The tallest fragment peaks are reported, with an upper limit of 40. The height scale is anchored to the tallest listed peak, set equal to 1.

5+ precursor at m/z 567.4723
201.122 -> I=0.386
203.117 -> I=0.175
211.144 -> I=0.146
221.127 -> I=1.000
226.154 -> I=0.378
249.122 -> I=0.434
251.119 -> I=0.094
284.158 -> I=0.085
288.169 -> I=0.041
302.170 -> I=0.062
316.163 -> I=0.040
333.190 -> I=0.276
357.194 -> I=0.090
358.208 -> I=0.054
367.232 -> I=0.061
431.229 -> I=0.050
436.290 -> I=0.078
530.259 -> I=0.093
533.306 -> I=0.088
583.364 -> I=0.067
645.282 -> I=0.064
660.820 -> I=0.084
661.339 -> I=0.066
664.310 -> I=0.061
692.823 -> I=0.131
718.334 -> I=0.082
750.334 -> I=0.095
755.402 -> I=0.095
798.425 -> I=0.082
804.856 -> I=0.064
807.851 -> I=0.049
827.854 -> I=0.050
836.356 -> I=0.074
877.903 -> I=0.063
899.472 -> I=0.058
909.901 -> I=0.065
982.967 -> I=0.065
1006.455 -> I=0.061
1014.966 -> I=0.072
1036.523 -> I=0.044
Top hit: TVTFMPKPIFGDN(deam)GSGM(ox)HTHQSIWK (confidence 98%)
Molecular formula: C127H189N33O37S2 | Precursor mass error: -4.0 ppm | Explained intensity: 48% | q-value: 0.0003 | Observed mass: 2832.325 Da
Peak labels: 333.190 -> y2+ | 533.306 -> y4+ | 798.425 -> y6+ | 899.472 -> y7+ | 1036.523 -> y8+ | 664.310 -> y11++ | 692.823 -> y12++ | 750.334 -> y13++ | 807.851 -> y14++ | 836.356 -> y15++ | 909.901 -> y16++ | 1014.966 -> y18++ | 201.122 -> b2+ | 302.170 -> b3+ | 316.163 -> y2-NH3+ | 660.820 -> y12-CH4SO++ | 718.334 -> y13-CH4SO++ | 827.854 -> y15-NH3++ | 982.967 -> y18-CH4SO++ | 1006.455 -> y18-NH3++ | 284.158 -> b3-H2O+ | 431.229 -> b4-H2O+ | 357.194 -> internal-MPK | 358.208 -> internal-PIF | 436.290 -> internal-PKPI | 530.259 -> internal-PIFGD | 645.282 -> internal-PIFGDN(deam)

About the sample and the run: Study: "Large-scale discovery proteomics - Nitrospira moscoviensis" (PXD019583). The sample was prepared from Nitrospira moscoviensis. The sample: run type: fraction series; strain: M-1; genome: NZ_CP011801.1; material: cells; medium: NOB mineral salts medium with nitrite; setting: membrane bioreactor, steady state; extract: soluble protein fraction, high pH reversed-phase fractionated; fraction: high pH fraction 7. Cleaved with trypsin. Spectra from Q Exactive.